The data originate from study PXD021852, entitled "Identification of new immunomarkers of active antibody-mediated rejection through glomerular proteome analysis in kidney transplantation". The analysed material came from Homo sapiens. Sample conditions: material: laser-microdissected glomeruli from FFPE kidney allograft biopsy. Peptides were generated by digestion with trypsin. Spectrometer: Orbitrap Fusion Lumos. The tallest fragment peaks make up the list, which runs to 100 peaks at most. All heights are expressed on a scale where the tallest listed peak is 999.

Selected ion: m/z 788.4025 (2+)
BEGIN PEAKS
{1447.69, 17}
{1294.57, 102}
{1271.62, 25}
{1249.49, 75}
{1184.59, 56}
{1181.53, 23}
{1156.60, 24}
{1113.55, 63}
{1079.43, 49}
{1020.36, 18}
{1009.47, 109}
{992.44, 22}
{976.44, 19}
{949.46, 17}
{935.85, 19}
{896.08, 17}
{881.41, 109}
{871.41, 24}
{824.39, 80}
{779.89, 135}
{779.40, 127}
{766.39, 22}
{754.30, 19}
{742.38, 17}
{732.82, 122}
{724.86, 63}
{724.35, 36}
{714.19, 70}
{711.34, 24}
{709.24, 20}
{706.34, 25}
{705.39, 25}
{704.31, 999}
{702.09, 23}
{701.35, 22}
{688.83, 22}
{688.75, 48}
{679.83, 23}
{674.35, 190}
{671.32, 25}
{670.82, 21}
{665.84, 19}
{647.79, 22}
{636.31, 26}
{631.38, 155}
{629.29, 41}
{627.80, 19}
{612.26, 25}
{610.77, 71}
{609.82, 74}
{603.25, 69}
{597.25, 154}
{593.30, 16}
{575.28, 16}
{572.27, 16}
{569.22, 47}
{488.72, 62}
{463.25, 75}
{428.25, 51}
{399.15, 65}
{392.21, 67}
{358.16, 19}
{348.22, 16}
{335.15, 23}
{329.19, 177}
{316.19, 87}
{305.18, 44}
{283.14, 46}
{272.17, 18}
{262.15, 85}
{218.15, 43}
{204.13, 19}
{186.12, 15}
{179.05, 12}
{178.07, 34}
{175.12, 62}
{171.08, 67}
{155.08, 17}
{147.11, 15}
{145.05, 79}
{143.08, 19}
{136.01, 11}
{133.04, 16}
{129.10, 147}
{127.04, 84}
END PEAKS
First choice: LDELRDEGK[Carbamidomethyl]ASSAK (moderate)
Matched peaks: y1-H2O at 129.10, y1 at 147.11, y2 at 218.15, y3 at 305.18, b3 at 358.16, y4 at 392.21, y5 at 463.25, y11^2 at 609.82, b11-NH3^2 at 627.80, b11^2 at 636.31, y12-NH3^2 at 665.84, b12-H2O^2 at 670.82, b12-H2O^2 isotope at 671.32, y12^2 at 674.35, b12^2 at 679.83, y7 at 705.39, b13-H2O^2 at 706.34, b6 at 742.38, p-H2O^2 at 779.40, p-NH3^2 at 779.89, b7 at 871.41, y9 at 949.46, b9 at 1113.55, a10 at 1156.60, b10 at 1184.59, b11 at 1271.62